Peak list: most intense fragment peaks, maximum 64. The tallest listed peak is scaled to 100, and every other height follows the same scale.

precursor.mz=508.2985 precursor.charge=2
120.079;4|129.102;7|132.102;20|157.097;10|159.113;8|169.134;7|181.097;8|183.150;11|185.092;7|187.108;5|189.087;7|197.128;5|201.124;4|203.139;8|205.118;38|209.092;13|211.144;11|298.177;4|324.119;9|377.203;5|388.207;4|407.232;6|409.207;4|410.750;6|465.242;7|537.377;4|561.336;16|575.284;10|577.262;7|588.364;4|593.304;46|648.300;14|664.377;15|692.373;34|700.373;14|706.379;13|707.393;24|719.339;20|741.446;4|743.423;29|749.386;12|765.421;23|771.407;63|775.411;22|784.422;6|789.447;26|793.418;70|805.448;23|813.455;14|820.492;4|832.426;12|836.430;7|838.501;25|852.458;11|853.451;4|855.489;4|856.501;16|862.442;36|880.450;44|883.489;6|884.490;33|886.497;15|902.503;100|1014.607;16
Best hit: LPVKVM[+15.9949]EAL
Posterior probability: 0.99
PTMs: oxidation on M6 | Molecular formula: C46H82N10O13S | Bond coverage: 6 of 8 | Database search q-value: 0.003 | Taxon: Homo sapiens | Measured neutral mass: 1014.582 Da
Peak identities: 132.10 y1 | 183.15 a2 | 203.14 y2 | 211.14 b2 | 407.23 b7++ | 537.38 b5 | 700.37 internal PVKVM[+15.9949]E | 706.38 y6 | 741.45 y7-CH4SO | 805.45 y7 | 813.46 b7 | 820.49 b8-CH4SO | 838.50 y8-CH4SO | 856.50 a8 | 884.49 b8 | 902.50 y8

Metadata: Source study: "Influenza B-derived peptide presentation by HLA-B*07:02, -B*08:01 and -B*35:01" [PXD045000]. The sample originates from Homo sapiens. Experimental condition: strain: C1R.B*07:02; material: B-lymphoblastoid cells; genotype: transfected with HLA-B*07:02; treatment: uninfected; extract: HLA class I peptides immunopurified with W6/32 antibody; fraction: pool 4. The peptides under study were measured in the absence of a protease digestion step. Tandem mass spectra were obtained on Q Exactive.